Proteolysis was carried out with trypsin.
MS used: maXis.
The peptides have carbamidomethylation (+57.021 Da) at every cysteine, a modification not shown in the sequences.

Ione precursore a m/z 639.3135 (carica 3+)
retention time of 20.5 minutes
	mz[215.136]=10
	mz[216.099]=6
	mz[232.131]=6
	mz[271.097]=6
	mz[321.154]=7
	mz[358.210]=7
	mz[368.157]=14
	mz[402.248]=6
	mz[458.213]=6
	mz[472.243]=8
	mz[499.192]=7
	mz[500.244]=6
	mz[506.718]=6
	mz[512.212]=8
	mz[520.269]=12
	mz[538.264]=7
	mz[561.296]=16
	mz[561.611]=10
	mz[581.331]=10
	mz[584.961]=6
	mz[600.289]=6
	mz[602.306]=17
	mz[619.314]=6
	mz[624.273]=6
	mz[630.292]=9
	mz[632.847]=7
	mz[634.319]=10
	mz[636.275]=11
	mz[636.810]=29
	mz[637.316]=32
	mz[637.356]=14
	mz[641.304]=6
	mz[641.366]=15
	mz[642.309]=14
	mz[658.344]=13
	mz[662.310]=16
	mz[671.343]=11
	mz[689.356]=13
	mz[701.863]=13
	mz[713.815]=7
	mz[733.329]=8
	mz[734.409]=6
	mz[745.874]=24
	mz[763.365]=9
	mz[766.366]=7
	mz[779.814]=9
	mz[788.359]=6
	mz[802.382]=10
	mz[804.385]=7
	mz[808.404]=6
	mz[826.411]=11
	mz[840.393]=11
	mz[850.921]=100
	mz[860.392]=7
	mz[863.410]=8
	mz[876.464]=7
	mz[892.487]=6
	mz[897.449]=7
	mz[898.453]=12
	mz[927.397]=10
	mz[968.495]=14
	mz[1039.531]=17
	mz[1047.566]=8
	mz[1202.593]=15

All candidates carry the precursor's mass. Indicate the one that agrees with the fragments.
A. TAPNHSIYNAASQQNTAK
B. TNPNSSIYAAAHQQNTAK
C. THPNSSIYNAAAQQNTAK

Which one? B, TNPNSSIYAAAHQQNTAK. b and y ions with a match: 2 for A, 13 for B and 3 for C.

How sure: firm
Fragment ions: y5 561.296, y6 689.356, y7 826.411, y8 897.449, y9 968.495, y10 1039.531, y10^2 520.269, y11 1202.593, y12^2 658.344, y13^2 701.863, y15^2 802.382, y16^2 850.921, b2 216.099, y6-18 671.343, y7-18 808.404, b8-17 860.392